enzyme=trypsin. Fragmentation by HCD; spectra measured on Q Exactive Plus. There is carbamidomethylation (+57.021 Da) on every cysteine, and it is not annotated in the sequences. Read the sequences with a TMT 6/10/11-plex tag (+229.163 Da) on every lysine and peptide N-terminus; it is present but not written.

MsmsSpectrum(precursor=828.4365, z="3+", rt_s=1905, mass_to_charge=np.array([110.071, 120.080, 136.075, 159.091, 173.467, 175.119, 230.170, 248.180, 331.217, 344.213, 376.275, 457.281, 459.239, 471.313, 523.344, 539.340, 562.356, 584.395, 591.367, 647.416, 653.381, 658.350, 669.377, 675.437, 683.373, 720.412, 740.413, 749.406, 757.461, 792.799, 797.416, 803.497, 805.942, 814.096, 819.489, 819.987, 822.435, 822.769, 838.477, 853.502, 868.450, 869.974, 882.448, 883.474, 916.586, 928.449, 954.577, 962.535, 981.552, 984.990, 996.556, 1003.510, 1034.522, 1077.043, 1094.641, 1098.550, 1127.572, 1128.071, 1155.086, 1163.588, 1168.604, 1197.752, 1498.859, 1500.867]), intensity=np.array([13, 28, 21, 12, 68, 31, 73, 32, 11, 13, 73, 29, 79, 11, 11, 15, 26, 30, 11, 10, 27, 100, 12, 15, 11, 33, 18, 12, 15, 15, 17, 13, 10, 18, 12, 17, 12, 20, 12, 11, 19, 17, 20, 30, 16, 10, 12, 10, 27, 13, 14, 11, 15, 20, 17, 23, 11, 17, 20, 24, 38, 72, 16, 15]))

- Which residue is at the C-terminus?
  Residue: arginine (R).

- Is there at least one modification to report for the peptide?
  Yes. Reportable: deamidation on N8.

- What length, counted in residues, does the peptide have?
  A total of 19 residues.

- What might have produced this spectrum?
  TFLEYLGN[Deamidated]GETDREIVQLR
Confidence: confident, 99%
Not ruled out: n/a

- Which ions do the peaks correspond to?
  - 120.080: imm F
- 136.075: imm Y
- 175.119: y1
- 230.170: cleaved tag
- 331.217: b1
- 457.281: y7(2+)
- 591.367: b3
- 658.350: y11(2+)
- 720.412: b4
- 757.461: y6
- 822.435: parent-H2O(3+)
- 822.769: parent-H2O(3+) isotope
- 882.448: y15(2+)
- 883.474: b5
- 928.449: b14(2+)
- 984.990: b15(2+)
- 996.556: b6
- 1003.510: y17(2+)
- 1034.522: b16(2+)
- 1077.043: y18(2+)
- 1098.550: b17(2+)
- 1155.086: b18(2+)
- 1168.604: b8

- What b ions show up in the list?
  b1, b3, b4, b5, b6, b8, b14, b15, b16, b17 and b18.

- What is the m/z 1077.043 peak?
  m/z: 1077.043 | Ion: y18(2+) | Description: the last 18 residues (FLEYLGNGETDREIVQLR), charge 2+

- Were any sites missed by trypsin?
  The enzyme failed to cut after R13, giving a count of 1.

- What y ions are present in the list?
  y1, y6, y7, y11, y15, y17 and y18.